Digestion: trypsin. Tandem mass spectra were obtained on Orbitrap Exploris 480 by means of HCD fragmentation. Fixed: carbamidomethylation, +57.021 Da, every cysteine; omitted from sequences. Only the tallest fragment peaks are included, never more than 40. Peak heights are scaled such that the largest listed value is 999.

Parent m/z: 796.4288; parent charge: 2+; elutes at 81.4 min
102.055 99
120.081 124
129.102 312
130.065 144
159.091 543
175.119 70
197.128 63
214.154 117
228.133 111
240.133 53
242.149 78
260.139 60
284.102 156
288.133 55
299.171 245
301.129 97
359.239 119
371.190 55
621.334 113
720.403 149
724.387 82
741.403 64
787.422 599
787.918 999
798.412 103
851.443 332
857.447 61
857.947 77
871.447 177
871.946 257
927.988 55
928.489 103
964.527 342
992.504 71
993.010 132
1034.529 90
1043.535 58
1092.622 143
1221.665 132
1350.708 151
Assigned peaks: y1 +R 175.119 | y3 +LA 359.239 | y5 +FD 621.334 | y6 +V 720.403 | y7 +M 851.443 | y8 +L 964.527 | y9 +K 1092.622 | y10 +E 1221.665 | y11 +E 1350.708 | b2 +QL 242.149 | b3 +E 371.190 | b6-NH3 724.387 | a2 214.154 | p-H2O^2+ 787.422 | p-NH3^2+ 787.918 | imm. E 102.055 | imm. F 120.081
Assignment: QLEEKLMVFDLAR
Chance of being right: 99%
Modified residues: none
Molecular formula: C71H118N18O21S
Backbone bonds with an ion: 9 of 12
Measured neutral mass: 1590.843 Da